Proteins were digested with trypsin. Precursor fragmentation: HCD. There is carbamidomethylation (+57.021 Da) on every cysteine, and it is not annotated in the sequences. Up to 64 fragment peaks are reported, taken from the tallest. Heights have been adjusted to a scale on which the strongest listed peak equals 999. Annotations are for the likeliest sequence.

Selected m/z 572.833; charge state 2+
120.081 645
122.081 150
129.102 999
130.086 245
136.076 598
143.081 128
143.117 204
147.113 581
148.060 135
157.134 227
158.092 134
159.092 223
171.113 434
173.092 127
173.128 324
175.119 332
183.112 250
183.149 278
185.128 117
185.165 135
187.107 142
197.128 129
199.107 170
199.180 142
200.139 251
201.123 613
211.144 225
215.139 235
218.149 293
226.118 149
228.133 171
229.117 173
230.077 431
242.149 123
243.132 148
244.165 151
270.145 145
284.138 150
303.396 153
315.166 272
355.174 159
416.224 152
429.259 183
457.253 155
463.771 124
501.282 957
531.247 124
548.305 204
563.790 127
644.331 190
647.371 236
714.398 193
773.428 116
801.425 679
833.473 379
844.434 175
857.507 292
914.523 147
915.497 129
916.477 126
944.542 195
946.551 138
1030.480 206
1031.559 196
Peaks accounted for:
  147.11 y1 +K
  548.31 y5
  647.37 y6 +V
  857.51 y8 +PL
  429.26 y8^2
  944.54 y9 +S
  1031.56 y10 +S
  201.12 b2 +IS
  129.10 y1-18
  130.09 y1-17
  463.77 y9-18^2
  183.11 b2-18
  270.15 b3-18
  173.13 a2
  315.17 internal VSQ
Suggested sequence: ISSPLVSVSQK
ID confidence: 0.99
Formula: C50H89N13O17 | Theoretical neutral mass: 1143.6499 Da | Intensity explained: 30% | Bonds covered: 6 of 10